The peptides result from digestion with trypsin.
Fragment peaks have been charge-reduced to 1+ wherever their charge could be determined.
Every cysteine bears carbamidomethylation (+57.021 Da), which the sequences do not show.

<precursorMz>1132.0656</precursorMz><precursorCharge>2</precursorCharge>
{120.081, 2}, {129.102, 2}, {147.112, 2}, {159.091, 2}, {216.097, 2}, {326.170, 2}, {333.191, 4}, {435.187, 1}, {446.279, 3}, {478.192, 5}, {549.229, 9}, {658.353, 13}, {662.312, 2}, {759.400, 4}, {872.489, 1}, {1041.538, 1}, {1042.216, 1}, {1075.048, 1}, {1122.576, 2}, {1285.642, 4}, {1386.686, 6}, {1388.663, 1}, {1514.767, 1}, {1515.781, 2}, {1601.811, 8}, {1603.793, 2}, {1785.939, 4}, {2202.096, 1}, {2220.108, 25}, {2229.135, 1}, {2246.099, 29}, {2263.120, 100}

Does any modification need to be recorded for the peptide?
Yes - carbamylation on the N-terminus.

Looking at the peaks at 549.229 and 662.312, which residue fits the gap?
With a residue mass of 113.084, leucine or isoleucine (L/I) matches the gap of 113.083.

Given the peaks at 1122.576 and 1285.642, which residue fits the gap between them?
gap=163.066; residue=tyrosine (Y); residue mass=163.063

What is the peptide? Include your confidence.
  (carb)-ATFDAISKTYSYLTPDLWK | 90%

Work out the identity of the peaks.
  120.081 immonium F
  129.102 y1-H2O
  147.112 y1
  159.091 immonium W
  216.097 b2
  326.170 int. PDL
  333.191 y2
  435.187 int. TFDA
  446.279 y3
  478.192 b4
  549.229 b5
  658.353 y5
  662.312 b6
  759.400 y6
  872.489 y7
  1075.048 y18++
  1122.576 y9
  1285.642 y10
  1386.686 y11
  1601.811 y13
  1785.939 y15
  2263.120 parent

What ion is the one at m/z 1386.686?
Identity of m/z 1386.686: y11 - the last 11 residues (TYSYLTPDLWK), charge 1+.

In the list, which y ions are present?
y1, y2, y3, y5, y6, y7, y9, y10, y11, y13, y15 and y18.